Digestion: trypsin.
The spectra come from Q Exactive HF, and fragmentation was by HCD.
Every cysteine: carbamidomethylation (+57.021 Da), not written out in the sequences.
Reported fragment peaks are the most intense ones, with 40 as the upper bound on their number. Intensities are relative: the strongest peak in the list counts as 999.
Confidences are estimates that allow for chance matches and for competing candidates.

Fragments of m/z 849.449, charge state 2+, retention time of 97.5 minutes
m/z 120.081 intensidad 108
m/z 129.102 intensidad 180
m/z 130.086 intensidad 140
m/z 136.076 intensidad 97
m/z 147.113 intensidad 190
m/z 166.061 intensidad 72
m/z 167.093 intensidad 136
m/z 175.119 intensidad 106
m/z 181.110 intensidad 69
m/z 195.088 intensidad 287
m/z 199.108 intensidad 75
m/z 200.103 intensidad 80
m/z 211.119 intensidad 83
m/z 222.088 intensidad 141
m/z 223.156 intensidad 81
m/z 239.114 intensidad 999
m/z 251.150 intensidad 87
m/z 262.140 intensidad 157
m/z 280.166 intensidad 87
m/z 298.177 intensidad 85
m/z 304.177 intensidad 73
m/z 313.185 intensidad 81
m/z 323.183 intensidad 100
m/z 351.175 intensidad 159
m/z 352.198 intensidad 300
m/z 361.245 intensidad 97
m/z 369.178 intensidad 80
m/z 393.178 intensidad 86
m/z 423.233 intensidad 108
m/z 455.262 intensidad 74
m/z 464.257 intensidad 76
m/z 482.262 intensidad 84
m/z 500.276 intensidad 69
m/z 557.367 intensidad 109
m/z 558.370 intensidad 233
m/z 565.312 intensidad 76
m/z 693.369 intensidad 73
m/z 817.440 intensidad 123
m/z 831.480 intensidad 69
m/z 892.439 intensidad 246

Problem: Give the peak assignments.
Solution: [(239.114, "b2"), (352.198, "b3"), (892.439, "y8"), (147.113, "y1"), (129.102, "y1-H2O"), (262.140, "y2"), (130.086, "y1-NH3"), (423.233, "b4"), (251.150, "int(HI)"), (393.178, "y3"), (211.119, "a2"), (223.156, "int(HI-CO)"), (313.185, "int(AQL)"), (200.103, "int(AQ)"), (565.312, "b6"), (199.108, "int(PT)"), (693.369, "b7")]

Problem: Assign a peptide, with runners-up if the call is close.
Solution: THIAAAQLPTSTIMDK
Match probability: 99%

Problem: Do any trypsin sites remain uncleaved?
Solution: None present.

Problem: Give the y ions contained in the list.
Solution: y1, y2, y3 and y8.

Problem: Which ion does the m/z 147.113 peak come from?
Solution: At m/z 147.113 the ion is y1, which denotes the last residue (K), charge 1+.